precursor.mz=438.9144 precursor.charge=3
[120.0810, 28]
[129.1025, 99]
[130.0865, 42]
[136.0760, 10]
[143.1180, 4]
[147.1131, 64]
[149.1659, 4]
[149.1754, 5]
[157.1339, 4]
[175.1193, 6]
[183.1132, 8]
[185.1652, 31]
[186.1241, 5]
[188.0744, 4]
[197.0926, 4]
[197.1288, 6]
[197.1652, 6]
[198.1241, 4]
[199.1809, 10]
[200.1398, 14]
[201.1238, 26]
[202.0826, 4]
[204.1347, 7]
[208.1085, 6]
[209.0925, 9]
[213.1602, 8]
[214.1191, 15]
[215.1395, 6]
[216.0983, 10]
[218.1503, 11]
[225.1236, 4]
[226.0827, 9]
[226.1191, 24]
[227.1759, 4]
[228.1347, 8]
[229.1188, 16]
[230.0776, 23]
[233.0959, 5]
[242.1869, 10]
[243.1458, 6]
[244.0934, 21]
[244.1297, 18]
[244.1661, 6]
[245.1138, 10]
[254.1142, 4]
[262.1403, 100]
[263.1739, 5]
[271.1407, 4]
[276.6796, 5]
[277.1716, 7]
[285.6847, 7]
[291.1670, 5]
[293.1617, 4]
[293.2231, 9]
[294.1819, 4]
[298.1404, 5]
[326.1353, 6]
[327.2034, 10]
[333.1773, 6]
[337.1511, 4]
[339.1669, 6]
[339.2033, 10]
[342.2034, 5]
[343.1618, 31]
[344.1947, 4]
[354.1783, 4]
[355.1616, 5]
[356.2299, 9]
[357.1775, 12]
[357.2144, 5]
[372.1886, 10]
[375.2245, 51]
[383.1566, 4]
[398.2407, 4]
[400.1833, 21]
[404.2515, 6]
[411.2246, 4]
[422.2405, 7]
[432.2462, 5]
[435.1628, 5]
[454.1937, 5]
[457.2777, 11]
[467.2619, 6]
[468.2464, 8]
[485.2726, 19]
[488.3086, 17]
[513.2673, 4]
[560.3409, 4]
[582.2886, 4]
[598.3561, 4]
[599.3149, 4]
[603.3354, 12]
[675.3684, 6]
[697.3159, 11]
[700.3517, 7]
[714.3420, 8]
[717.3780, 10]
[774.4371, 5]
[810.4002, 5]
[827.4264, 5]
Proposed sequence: IKNELNDLIDK (near certain)
PTMs: none | Formula: C57H99N15O20 | Monoisotopic mass: 1313.7191 Da | Share of listed intensity explained: 51% | Backbone bonds with an ion: 9 of 10 | Protein: Formiminotransferase-cyclodeaminase (HMPREF0397_0587, D5RBK2) | Residues the ladder does not order: I1-K2
Fragment assignments: 129.10 -> y1-H2O; 130.09 -> y1-NH3; 147.11 -> y1; 242.19 -> b2; 244.13 -> y2-H2O; 245.11 -> y2-NH3; 262.14 -> y2; 291.17 -> b5-NH3^2; 339.17 -> internal NEL-H2O; 339.20 -> b3-NH3; 342.20 -> internal DLI; 343.16 -> internal LND; 354.18 -> internal KNE-H2O; 356.23 -> b3; 357.18 -> internal NEL; 357.21 -> y3-H2O; 372.19 -> internal KNE; 375.22 -> y3; 457.28 -> a4; 467.26 -> b4-H2O; 468.25 -> b4-NH3; 485.27 -> b4; 488.31 -> y4; 598.36 -> b5; 603.34 -> y5; 700.35 -> y6-NH3; 717.38 -> y6; 810.40 -> b7-NH3; 827.43 -> b7

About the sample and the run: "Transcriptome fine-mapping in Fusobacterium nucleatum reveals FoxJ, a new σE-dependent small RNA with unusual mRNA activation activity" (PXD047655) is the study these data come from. The sample material stems from Fusobacterium nucleatum subsp. nucleatum ATCC 23726. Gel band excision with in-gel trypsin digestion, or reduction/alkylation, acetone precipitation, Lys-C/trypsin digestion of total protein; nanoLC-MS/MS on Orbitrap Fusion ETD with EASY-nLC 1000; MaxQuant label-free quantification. Recorded for this sample: strain: ATCC 23726; material: cells; genome: NZ_CP028109.1. The proteins underwent trypsin digestion. Fragmentation by HCD; spectra measured on Orbitrap Fusion.